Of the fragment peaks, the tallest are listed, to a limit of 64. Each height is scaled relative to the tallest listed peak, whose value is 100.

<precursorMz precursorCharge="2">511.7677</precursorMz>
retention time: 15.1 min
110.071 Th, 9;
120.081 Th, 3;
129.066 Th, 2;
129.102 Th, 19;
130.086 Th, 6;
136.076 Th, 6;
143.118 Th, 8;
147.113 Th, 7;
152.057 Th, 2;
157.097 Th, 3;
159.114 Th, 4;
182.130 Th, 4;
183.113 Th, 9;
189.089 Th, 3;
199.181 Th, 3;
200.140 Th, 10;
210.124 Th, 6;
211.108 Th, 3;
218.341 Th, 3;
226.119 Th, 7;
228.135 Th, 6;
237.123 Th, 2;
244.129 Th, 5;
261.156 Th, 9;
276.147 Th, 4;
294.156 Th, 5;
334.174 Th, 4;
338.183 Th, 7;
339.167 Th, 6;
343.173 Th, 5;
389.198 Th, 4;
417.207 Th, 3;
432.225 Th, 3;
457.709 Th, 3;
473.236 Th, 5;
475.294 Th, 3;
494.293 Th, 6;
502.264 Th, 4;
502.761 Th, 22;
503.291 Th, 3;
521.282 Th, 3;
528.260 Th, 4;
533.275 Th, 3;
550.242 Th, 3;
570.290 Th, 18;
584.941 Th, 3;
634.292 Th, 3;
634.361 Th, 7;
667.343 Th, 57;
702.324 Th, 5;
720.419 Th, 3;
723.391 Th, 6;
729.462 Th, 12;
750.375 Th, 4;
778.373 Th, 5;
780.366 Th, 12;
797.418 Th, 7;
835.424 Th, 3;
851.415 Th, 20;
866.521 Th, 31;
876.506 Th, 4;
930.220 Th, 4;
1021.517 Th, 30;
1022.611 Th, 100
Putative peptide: QVQPPPDNK
Est. probability: 99%
Monoisotopic mass: 1021.5193 Da
Share of listed intensity explained: 36%
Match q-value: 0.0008
Source protein: Integrator complex subunit 8 (INTS8, Q75QN2)
Residues: 68-76
Protein's organism: Homo sapiens
Precursor neutral mass: 1021.521 Da
Peak labels:
* 147.113 = y1
* 261.156 = y2
* 473.236 = y4
* 237.123 = y4++
* 570.290 = y5
* 667.343 = y6
* 334.174 = y6++
* 228.135 = b2
* 129.102 = y1-H2O
* 130.086 = y1-NH3
* 244.129 = y2-NH3
* 778.373 = y7-NH3
* 389.198 = y7-H2O++
* 210.124 = b2-H2O
* 211.108 = b2-NH3
* 338.183 = b3-H2O
* 339.167 = b3-NH3
* 533.275 = b5-NH3
* 200.140 = a2
* 502.761 = parent-H2O++

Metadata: organism=Homo sapiens. Experimental condition: material: primary tumor tissue (colon); clinical group: colorectal adenocarcinoma; extract: HLA class I peptides (W6/32 immunoprecipitation). There was no protease digestion in this experiment. Spectrometer: Orbitrap Ascend.